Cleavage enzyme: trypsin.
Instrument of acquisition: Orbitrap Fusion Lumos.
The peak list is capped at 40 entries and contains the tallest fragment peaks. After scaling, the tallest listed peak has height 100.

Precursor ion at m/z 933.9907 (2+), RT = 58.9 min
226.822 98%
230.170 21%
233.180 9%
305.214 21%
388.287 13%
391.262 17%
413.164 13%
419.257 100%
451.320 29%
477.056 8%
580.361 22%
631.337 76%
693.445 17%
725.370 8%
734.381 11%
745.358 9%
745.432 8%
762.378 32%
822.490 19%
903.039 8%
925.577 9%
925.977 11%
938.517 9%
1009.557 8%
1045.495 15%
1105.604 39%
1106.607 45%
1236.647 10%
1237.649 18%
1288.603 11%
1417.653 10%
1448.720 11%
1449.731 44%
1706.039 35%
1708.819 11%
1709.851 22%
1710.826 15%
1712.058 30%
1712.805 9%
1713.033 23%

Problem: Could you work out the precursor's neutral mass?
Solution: Neutral mass: 1865.967 Da; formula: (m/z − 1.00728) × 2.

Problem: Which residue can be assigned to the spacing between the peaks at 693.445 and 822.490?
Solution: The separation is 129.045, consistent with glutamate (E) at residue mass 129.043.

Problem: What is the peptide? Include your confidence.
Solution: (+304.21)-NPDMPADELEK(+304.21) (prob. 0.99)

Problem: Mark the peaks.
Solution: 305.214 -> tag ion, 391.262 -> a1, 413.164 -> int PADE, 419.257 -> b1, 451.320 -> y1, 580.361 -> y2, 631.337 -> b3, 693.445 -> y3, 734.381 -> a4, 745.358 -> b4-NH3, 762.378 -> b4, 822.490 -> y4, 1045.495 -> b7, 1105.604 -> y7, 1106.607 -> y7 isotope, 1236.647 -> y8, 1448.720 -> y10

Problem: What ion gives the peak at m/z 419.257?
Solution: m/z 419.257, ion b1, the first residue (N), charge 1+.

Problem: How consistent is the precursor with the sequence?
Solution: Calculated m/z: 933.9918; error: -1.2 ppm.

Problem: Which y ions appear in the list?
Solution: y1, y2, y3, y4, y7, y8 and y10.

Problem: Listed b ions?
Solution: b1, b3, b4 and b7.